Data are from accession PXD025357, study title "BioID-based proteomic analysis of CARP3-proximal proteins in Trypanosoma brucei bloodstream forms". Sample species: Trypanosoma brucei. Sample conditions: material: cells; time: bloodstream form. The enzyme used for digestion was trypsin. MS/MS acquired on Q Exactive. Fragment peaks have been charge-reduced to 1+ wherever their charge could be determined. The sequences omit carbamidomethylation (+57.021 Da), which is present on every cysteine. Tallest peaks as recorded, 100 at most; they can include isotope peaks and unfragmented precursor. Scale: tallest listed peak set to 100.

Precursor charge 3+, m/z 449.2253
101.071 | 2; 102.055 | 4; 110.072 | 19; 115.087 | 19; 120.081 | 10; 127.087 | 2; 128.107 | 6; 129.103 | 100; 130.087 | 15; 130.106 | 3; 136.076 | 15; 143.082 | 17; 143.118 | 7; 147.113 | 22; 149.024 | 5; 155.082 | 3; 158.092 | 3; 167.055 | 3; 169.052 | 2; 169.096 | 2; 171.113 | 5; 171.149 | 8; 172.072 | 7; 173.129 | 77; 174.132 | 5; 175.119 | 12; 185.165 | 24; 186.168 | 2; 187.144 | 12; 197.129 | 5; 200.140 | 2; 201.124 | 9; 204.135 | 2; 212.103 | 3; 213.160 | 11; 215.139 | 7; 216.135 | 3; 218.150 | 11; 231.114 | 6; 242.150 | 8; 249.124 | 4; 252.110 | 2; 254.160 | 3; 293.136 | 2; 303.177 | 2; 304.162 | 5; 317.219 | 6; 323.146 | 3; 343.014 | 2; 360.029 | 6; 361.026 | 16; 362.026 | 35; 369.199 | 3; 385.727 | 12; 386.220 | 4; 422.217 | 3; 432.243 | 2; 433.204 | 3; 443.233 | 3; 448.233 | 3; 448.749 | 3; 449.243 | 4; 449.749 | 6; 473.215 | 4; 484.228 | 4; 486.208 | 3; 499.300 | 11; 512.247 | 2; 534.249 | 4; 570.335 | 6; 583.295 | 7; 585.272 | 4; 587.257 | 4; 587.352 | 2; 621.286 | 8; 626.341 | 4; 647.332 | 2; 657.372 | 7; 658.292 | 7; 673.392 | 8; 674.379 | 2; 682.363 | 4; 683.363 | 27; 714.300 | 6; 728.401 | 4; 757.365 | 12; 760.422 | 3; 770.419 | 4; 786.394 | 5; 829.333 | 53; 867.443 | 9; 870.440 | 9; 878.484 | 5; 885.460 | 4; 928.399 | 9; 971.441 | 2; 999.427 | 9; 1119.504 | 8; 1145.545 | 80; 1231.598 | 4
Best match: SIPREESDDVAK, probable, 90%
Modifications: none
Chemical formula: C55H92N16O23
Calculated monoisotopic mass: 1344.6521 Da
Mass error: +1.4 ppm
From protein: Uncharacterized protein (Tb11.02.2530, Q385S6)
Location: 139-150
Organism: Trypanosoma brucei
Neutral mass: 1344.654 Da
Stretches of unproven order: S1-I2, P3-D8
Ion assignments:
129.103: y1-18
1145.545: y10
173.129: a2
147.113: y1
130.087: y1-17
218.150: y2
201.124: b2
317.219: y3
174.132: a2 isotope
102.055: immonium E
130.106: y1-18 isotope
432.243: y4
200.140: y2-18
512.247: internal PREE